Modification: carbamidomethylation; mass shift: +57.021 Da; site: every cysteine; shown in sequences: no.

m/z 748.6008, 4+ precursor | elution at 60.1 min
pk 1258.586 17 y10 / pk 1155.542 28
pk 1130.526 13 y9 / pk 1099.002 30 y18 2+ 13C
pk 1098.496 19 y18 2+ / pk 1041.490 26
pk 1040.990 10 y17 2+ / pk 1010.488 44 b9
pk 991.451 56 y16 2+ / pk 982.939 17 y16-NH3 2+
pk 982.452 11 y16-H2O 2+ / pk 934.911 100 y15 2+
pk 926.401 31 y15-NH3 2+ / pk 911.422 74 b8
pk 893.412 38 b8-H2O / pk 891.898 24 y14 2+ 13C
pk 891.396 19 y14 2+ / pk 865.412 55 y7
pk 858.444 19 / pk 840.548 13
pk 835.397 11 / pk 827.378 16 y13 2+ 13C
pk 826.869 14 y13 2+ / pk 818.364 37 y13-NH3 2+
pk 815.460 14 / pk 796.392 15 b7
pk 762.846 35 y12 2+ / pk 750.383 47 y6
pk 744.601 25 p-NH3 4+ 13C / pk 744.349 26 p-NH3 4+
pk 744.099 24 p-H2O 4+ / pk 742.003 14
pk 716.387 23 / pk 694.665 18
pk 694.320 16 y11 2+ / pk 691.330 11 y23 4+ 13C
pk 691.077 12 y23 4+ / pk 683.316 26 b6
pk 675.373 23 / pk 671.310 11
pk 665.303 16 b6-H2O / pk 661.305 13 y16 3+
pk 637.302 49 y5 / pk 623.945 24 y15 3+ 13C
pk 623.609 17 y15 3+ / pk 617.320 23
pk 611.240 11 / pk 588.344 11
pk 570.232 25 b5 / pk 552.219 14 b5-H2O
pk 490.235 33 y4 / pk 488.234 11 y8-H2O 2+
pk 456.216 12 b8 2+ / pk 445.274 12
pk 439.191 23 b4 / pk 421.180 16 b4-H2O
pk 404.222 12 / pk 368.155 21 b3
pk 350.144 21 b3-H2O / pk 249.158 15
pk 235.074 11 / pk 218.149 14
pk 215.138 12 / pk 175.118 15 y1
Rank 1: ETHAMLLDVLSEQHEQHQDLFNSNR
Match probability: 99%
Next best: none
Monoisotopic mass: 2990.3941 Da | Precursor mass error: -6.7 ppm | Backbone bonds with an ion: 20 of 24 | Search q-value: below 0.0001

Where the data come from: The proteins had been digested by trypsin. Acquired on Orbitrap Fusion Lumos with HCD.